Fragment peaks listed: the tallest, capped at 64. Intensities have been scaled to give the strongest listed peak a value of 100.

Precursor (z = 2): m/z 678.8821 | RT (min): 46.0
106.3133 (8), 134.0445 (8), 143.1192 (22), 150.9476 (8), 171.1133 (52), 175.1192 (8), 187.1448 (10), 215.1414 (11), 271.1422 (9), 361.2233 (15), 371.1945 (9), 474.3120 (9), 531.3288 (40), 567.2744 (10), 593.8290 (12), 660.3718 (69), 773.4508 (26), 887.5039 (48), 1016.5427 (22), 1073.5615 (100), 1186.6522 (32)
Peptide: VALGENIEGLSVR, firm, 99%
Modified residues: none
Chemical formula: C58H101N17O20
Calculated mass: 1355.7409 Da
Mass error: +6.5 ppm
Intensity explained: 90%
Cleavages seen: 10 of 12
Source protein: Iron-containing alcohol dehydrogenase (GFC01_00315, A0A6N7IMC2)
Location: 309-321
Cleavage: one end was not made by the enzyme
Residues whose order the peaks leave open: V1-A2, S11-V12
Fragment ions: {"143.1192": "a2", "171.1133": "b2", "175.1192": "y1", "361.2233": "y3", "371.1945": "internal-ALGE", "474.3120": "y4", "531.3288": "y5", "567.2744": "b6-NH3", "593.8290": "y11^2+", "660.3718": "y6", "773.4508": "y7", "887.5039": "y8", "1016.5427": "y9", "1073.5615": "y10", "1186.6522": "y11"}

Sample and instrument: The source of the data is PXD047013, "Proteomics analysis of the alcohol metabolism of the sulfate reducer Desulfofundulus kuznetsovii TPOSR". Sample: Desulfofundulus sp. TPOSR. Recorded for this sample: strain: TPOSR (DSM 110707); genome: GCF_011393055.1; material: cells; treatment: methanol (20 mM) as electron donor; time: mid-exponential phase. Peptides were produced with trypsin as the protease. Instrument: Orbitrap Exploris 480; fragmentation: HCD.